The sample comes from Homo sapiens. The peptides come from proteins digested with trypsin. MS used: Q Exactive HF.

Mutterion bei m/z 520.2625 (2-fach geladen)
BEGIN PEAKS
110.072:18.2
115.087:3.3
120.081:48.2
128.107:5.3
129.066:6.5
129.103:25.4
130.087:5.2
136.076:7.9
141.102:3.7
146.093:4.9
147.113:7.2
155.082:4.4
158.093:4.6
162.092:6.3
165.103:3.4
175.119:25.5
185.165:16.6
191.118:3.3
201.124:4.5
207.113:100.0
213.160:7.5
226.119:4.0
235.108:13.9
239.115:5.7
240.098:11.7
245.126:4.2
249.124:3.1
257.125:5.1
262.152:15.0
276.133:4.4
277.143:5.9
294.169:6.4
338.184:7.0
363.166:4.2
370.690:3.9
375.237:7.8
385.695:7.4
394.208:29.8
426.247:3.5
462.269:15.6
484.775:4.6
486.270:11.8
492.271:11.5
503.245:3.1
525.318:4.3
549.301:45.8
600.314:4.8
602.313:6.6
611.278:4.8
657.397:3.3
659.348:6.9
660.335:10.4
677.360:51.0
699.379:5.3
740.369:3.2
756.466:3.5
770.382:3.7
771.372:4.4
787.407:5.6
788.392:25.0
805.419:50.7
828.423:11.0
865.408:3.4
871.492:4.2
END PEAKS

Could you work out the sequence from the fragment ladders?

The precursor has m/z 520.2625 and charge 2+, which gives a neutral mass of 1038.510 Da.

Start at 19.018 (water plus a proton) and follow the y series from the C-terminus:
y1 175.119: +156.101 = R
y2 262.152: +87.033 = S
y3 375.237: +113.085 = L/I
y4 462.269: +87.032 = S
y5 549.301: +87.032 = S
y6 677.360: +128.059 = Q
y7 805.419: +128.059 = Q
Delta mass, final y ion to intact peptide (MH+): 234.10 = tentatively A + Y, or F + S, or H + P, order unknown

The b series goes from the N-terminus, and its starting value is a proton (1.007):
b2 235.108: +234.101 = tentatively A + Y, or F + S, or H + P, order unknown
b3 363.166: +128.058 = Q
b 865.408: +502.242 = unidentified residues
Remainder from the last b ion to MH+ minus water: 156.10 = R

The steps fix {234.101}QQSSLSR, where a mass stands for residues that they leave open. I and L are not distinguished.

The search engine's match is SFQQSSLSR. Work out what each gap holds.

234.101: SF, 234.100 by calculation
Its calculated mass is 1038.509 Da, and the precursor gives 1038.510.

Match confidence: very high
Fragment assignments:
120.081	imm(F)
158.093	y1-NH3
175.119	y1
201.124	internal-SL
207.113	a2
235.108	b2
245.126	y2-NH3
257.125	internal-QQ
262.152	y2
276.133	internal-FQ
363.166	b3
375.237	y3
394.208	y7-H2O(2+)
462.269	y4
549.301	y5
659.348	y6-H2O
660.335	y6-NH3
677.360	y6
787.407	y7-H2O
788.392	y7-NH3
805.419	y7
865.408	b8